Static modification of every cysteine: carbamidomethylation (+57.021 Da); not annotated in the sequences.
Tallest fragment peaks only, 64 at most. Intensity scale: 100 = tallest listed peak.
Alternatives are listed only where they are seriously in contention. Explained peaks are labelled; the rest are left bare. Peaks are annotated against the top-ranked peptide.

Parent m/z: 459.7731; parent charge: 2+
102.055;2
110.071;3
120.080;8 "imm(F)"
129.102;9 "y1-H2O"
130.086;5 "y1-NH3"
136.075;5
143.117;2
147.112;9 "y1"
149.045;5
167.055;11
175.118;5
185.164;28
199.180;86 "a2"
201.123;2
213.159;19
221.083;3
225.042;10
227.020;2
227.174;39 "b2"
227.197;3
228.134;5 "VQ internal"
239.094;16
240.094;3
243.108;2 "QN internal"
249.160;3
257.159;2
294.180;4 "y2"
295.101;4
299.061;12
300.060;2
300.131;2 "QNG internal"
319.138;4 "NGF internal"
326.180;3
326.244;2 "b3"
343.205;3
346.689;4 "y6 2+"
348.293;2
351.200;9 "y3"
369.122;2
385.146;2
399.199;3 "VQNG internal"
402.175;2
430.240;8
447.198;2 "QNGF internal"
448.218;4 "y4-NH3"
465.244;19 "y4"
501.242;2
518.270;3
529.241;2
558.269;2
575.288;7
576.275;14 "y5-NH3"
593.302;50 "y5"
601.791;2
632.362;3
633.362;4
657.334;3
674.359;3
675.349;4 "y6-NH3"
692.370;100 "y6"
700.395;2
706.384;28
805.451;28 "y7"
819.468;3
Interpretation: LLVQNGFK
How sure: 0.99
Other possibilities: nothing close
Molecular formula: C43H71N11O11 | Calculated mass: 917.5335 Da | Precursor error: -2.0 ppm | Share of listed intensity explained: 65% | Cleavages seen: 7 of 7 | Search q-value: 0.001 | Measured neutral mass: 917.532 Da | Residues whose order the peaks leave open: none
Probably mixed in: VLIYSPAR [z=2] - 175.118 y1 | 213.159 b2 | 343.205 y3 | 430.240 y4 | 706.384 y6 | 819.468 y7

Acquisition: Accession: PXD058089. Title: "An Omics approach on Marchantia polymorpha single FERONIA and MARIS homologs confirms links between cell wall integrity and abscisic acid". Material from Marchantia polymorpha was analysed. Conditions of this sample: run type: fraction series; material: thallus with rhizoids; pooled conditions: Tak-1, Tak-2, Mpfer-1, Mpmri-1; extract: strong cation exchange fractionation; fraction: SCX fraction 8. Proteolysis: trypsin. Which instrument and fragmentation? Q Exactive Plus and HCD.